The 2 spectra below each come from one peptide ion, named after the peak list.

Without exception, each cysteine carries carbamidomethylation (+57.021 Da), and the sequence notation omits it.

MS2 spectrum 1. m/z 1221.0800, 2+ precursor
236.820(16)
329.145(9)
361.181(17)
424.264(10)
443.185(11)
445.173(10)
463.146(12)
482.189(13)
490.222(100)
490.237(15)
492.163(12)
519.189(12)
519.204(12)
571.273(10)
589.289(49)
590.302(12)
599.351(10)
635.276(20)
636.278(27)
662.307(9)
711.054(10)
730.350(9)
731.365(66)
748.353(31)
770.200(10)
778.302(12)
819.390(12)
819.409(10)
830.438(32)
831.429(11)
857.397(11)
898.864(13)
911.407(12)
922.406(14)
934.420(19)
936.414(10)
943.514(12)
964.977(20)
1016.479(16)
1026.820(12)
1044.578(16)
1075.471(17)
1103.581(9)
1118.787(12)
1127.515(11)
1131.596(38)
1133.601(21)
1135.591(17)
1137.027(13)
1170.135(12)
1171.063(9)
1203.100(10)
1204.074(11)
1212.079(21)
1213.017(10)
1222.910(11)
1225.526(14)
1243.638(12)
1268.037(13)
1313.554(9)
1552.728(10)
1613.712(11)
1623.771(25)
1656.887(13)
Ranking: {"TASEM(+15.99)VLADDNFSTIVAAVEEGR": 0.99}
Matched peaks:
361.181 → y3
490.222 → y4
571.273 → y5-18
589.289 → y5
635.276 → b6
730.350 → b7-18
731.365 → y7
748.353 → b7
819.390 → b8
830.438 → y8
934.420 → b9
943.514 → y9
1044.578 → y10
1131.596 → y11
1212.079 → p-18(2+)

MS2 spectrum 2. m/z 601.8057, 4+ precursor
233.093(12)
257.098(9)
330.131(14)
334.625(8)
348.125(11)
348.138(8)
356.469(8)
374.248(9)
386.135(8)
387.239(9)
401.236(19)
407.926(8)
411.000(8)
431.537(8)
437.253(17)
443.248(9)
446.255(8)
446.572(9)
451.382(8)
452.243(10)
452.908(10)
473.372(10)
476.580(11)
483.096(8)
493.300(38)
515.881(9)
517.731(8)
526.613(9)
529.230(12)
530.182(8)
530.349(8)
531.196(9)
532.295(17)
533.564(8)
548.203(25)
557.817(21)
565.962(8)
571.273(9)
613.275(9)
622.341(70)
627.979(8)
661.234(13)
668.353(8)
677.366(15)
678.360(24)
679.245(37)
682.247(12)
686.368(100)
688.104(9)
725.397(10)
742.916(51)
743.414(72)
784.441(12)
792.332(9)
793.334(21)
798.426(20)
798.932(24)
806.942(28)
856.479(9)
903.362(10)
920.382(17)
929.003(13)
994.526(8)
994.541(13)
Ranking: {"SMEAEMIQLQEELAAAERAKR": 0.99}
Matched peaks:
330.131 → int. EAE
348.125 → b3
374.248 → y3
401.236 → y7(2+)
493.300 → y9(2+)
530.182 → b5-18
530.349 → y4
548.203 → b5
557.817 → y10(2+)
622.341 → y11(2+)
661.234 → b6-18
677.366 → y12-18(2+)
679.245 → b6
686.368 → y12(2+)
742.916 → y13(2+)
743.414 → y13(2+) 13C
784.441 → y7-17
792.332 → b7
798.426 → y14-17(2+)
798.932 → y14-17(2+) 13C
806.942 → y14(2+)
903.362 → b8-17
920.382 → b8
929.003 → y16(2+)

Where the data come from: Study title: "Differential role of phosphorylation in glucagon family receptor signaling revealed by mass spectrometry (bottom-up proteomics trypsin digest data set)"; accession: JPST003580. The sample was sourced from Homo sapiens. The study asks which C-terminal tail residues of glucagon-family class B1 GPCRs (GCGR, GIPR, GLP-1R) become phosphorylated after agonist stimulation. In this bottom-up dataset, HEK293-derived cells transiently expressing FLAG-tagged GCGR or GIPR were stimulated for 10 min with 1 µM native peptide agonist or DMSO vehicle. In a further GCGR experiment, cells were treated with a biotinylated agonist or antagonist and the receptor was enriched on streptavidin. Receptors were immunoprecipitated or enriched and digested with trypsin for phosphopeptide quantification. Sample details: strain: FreeStyle 293-F; material: cells; treatment: glucagon (1-29); dose: 1 µM; time: 10 min. Proteins were cut into peptides with trypsin.